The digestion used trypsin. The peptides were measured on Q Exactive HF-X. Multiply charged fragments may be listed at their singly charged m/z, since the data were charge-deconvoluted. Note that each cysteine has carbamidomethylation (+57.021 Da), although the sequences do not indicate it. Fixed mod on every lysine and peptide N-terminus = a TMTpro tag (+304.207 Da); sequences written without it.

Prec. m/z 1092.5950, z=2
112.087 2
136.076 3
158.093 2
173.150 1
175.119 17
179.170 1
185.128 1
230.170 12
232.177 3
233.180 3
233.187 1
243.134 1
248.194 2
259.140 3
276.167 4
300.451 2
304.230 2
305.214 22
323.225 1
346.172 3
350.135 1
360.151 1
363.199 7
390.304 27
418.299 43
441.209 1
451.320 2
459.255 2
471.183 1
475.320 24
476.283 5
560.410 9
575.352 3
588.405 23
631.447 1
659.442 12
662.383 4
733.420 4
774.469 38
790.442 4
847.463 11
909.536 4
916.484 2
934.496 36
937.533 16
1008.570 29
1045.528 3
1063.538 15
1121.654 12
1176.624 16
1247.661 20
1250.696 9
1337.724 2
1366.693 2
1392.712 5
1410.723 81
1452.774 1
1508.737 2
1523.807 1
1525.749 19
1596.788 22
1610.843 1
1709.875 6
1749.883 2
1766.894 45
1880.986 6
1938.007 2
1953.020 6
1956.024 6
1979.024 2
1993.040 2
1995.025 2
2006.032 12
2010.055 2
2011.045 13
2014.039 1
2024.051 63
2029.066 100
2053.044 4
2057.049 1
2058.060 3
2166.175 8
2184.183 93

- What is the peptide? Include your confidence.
  IGLADYALESGGASVISTR
Chance of being right: 0.99

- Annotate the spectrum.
  112.087 is imm. R-NH3, 136.076 is imm. Y, 158.093 is y1-NH3, 175.119 is y1, 185.128 is LA internal, 243.134 is LE internal, 259.140 is y2-NH3, 276.167 is y2, 305.214 is tag ion, 346.172 is y3-NH3, 350.135 is ADY internal, 363.199 is y3, 390.304 is a1, 418.299 is b1, 459.255 is y4-NH3, 475.320 is b2, 476.283 is y4, 560.410 is a3, 575.352 is y5, 588.405 is b3, 631.447 is a4, 659.442 is b4, 662.383 is y6, 733.420 is y7, 774.469 is b5, 790.442 is y8, 847.463 is y9, 909.536 is a6, 916.484 is y10-H2O, 934.496 is y10, 937.533 is b6, 1008.570 is b7, 1045.528 is y11-H2O, 1063.538 is y11, 1121.654 is b8, 1176.624 is y12, 1247.661 is y13, 1250.696 is b9, 1337.724 is b10, 1392.712 is y14-H2O, 1410.723 is y14, 1508.737 is y15-NH3, 1525.749 is y15, 1596.788 is y16, 1709.875 is y17, 1766.894 is y18, 2184.183 is prec

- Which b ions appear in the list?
  b1, b2, b3, b4, b5, b6, b7, b8, b9 and b10.